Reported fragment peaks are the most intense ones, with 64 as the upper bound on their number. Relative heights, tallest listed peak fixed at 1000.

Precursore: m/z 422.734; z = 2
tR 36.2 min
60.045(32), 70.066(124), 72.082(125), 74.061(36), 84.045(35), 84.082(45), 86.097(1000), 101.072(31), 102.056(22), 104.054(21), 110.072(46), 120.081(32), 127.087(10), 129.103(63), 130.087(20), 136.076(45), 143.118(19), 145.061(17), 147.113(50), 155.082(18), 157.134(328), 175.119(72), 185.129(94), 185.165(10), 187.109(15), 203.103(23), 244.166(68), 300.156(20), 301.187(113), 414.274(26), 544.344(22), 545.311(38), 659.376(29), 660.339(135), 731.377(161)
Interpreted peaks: immonium L/I = 86.10; a2+ = 157.13; y7+ = 731.38; y6+ = 660.34; immonium P = 70.07; y3+ = 301.19; b2+ = 185.13; y2+ = 244.17; y1-H2O+ = 129.10; y1+ = 147.11; immonium K-NH3 = 84.08; y5+ = 545.31; y4+ = 414.27; immonium M = 104.05; b3+ = 300.16; y1-NH3+ = 130.09; int. GP = 155.08; int. GP-CO = 127.09
Leading candidate: LADMIGPK
Probability correct: 0.99
Modifications: none
Monoisotopic mass: 843.4524 Da
Matched intensity: 79%
Bonds covered: 7 of 7
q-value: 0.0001
Source protein: Chromosomal replication initiator protein DnaA (dnaA, A1B5X3)
Location: 372-379
Organism: Paracoccus denitrificans
Measured neutral mass: 843.453 Da
Order taken from the database: none

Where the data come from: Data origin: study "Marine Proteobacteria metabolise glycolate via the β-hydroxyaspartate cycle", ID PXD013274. Taxonomy: Paracoccus denitrificans PD1222. Mid-exponential cells in minimal medium with succinate or glycolate; SDS lysis with heat and sonication, TCEP reduction, iodoacetamide alkylation, SP3 cleanup, trypsin digestion, C18 desalting; LC-MS/MS on Q Exactive. The sample: strain: PD1222; material: cells; time: mid-exponential phase; extract: SDS lysate, tryptic peptides (SP3). The proteins had been digested by trypsin. Data were collected on Q Exactive.